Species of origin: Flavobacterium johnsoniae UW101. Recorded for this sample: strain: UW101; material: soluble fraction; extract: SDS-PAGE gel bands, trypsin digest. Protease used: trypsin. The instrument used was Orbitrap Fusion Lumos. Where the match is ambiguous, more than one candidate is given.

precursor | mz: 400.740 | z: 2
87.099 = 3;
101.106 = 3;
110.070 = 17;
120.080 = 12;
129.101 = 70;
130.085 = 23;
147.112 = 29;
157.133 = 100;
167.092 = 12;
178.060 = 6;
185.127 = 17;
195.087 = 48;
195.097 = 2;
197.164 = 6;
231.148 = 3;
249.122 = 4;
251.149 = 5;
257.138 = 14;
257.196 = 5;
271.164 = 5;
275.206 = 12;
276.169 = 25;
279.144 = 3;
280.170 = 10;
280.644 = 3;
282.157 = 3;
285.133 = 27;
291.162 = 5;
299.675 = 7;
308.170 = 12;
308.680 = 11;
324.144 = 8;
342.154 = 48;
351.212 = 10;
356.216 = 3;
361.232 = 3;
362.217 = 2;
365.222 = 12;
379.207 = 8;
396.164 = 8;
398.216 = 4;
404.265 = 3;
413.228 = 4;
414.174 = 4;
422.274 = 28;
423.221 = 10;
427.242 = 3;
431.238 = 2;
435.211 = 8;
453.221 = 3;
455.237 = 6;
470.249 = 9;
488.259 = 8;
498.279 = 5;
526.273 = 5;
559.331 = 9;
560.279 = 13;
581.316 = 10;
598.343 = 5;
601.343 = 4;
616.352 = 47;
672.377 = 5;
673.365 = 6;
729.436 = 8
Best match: ALGHFKK
Confidence: 0.99
Mods: none
Calculated mass: 799.4705 Da
Share of listed intensity explained: 80%
Cleavages seen: 6 of 6
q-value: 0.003
Precursor neutral mass: 799.465 Da
Order not fixed by the main ion series: none
Labelled peaks: K immonium = 101.11; H immonium = 110.07; F immonium = 120.08; y1-H2O = 129.10; y1-NH3 = 130.09; y1 = 147.11; a2 = 157.13; int(GH-CO) = 167.09; b2 = 185.13; int(GH) = 195.09; int(HF-CO) = 257.14; y2-H2O = 257.20; y2 = 275.21; int(FK) = 276.17; y4 2+ = 280.17; int(HF) = 285.13; int(LGH) = 308.17; y5 2+ = 308.68; int(GHF) = 342.15; a4 = 351.21; y6 2+ = 365.22; b4 = 379.21; y3-H2O = 404.27; int(HFK) = 413.23; y3 = 422.27; int(LGHF) = 455.24; int(GHFK) = 470.25; a5 = 498.28; b5 = 526.27; y4 = 559.33; y5 = 616.35; y6 = 729.44